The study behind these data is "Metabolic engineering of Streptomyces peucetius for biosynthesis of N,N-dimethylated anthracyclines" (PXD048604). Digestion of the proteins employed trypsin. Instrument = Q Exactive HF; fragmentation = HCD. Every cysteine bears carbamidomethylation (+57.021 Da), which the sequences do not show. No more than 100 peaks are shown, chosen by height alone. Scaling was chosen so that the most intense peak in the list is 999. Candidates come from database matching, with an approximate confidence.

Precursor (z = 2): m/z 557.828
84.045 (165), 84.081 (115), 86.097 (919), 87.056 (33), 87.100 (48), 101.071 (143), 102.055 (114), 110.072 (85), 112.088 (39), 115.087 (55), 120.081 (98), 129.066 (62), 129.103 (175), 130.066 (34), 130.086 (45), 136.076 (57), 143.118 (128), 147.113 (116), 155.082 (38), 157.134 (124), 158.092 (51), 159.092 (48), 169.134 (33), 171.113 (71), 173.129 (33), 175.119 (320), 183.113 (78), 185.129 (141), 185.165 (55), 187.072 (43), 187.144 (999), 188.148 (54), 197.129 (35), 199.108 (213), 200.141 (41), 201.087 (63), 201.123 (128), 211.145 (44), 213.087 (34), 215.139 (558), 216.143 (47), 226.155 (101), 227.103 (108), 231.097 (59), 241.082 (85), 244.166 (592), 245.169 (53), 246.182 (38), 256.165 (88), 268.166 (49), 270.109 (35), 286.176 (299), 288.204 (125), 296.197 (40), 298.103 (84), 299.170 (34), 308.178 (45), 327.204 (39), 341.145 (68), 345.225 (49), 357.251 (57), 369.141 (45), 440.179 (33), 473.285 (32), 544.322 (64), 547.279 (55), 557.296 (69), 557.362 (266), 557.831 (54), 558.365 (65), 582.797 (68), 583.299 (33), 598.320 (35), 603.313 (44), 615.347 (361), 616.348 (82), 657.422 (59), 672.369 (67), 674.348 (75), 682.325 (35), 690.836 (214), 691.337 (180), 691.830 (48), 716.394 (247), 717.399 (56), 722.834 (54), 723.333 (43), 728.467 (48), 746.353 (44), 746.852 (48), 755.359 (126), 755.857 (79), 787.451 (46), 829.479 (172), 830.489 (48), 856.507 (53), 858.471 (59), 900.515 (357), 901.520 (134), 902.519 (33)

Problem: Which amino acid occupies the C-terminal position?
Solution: Arginine (R).

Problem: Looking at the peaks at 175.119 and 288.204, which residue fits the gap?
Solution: The peaks are 113.085 apart, matching leucine or isoleucine (L/I) with residue mass 113.084.

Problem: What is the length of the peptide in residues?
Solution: 10 amino acid residues.

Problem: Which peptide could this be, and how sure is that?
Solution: {"TLALTPTELR": "99%"}

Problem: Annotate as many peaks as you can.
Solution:
175.119	y1
288.204	y2
615.347	y5
308.178	y5 2+
716.394	y6
829.479	y7
900.515	y8
215.139	b2
286.176	b3
158.092	y1-NH3
598.320	y5-NH3
299.170	y5-H2O 2+
197.129	b2-H2O
268.166	b3-H2O
187.144	a2
557.831	prec 2+
157.134	internal LA-CO
171.113	internal TP-CO
185.129	internal LA
199.108	internal TP
213.087	internal TE-H2O
231.097	internal TE
84.045	imm. E-H2O
86.097	imm. L/I
102.055	imm. E
112.088	imm. R-NH3
87.100	imm. L/I isotope
188.148	a2 isotope
216.143	b2 isotope
616.348	y5 isotope
717.399	y6 isotope
830.489	y7 isotope
901.520	y8 isotope
902.519	y8 2nd isotope

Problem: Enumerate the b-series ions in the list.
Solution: b2 and b3.

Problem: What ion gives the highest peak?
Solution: The signal at m/z 187.144 is annotated a2: the first 2 residues (TL), charge 1+, minus CO.